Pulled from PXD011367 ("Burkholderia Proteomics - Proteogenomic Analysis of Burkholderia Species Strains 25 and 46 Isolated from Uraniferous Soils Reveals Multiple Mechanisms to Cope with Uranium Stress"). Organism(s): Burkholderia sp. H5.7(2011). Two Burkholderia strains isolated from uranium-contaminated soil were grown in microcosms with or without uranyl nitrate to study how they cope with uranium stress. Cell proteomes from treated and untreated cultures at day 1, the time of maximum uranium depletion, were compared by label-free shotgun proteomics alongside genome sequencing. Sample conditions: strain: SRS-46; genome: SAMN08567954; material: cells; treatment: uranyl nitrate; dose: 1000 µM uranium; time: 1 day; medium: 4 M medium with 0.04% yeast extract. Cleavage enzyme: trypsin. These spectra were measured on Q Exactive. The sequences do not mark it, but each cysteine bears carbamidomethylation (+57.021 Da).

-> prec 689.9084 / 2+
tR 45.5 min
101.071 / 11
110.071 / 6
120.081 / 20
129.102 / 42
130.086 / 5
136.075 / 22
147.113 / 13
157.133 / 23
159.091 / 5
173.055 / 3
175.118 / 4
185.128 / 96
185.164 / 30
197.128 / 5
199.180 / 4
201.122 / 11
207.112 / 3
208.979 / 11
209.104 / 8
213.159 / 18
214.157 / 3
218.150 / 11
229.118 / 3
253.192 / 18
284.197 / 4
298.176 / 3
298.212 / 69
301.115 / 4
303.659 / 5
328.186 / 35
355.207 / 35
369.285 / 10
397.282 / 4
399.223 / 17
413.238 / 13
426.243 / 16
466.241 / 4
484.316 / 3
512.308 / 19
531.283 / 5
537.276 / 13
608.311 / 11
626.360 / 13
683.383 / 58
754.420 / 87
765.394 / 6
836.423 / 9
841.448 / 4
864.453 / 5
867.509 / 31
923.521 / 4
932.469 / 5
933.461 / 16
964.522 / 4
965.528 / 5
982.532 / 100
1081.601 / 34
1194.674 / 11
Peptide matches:
1. LALVDIAGSLAHAK	confident
Modified residues: none
Share of listed intensity explained: 79%
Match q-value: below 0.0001
Protein match: Argininosuccinate lyase (argH, A0AAW3MRB6)
Annotated peaks: 110.071 (immonium H); 129.102 (y1-H2O+); 130.086 (y1-NH3+); 147.113 (y1+); 157.133 (a2+); 185.128 (b2+); 185.164 (int. LV-CO); 201.122 (y2-NH3+); 209.104 (int. AH); 213.159 (int. LV); 218.150 (y2+); 229.118 (int. DI); 284.197 (int. ALV); 298.212 (b3+); 328.186 (int. LVD); 355.207 (y3+); 369.285 (a4+); 397.282 (b4+); 399.223 (int. ALVD); 426.243 (y4+); 484.316 (a5+); 512.308 (b5+); 626.360 (y6+); 683.383 (y7+); 754.420 (y8+); 867.509 (y9+); 964.522 (y10-H2O+); 965.528 (y10-H2O+ M+1); 982.532 (y10+); 1081.601 (y11+); 1194.674 (y12+)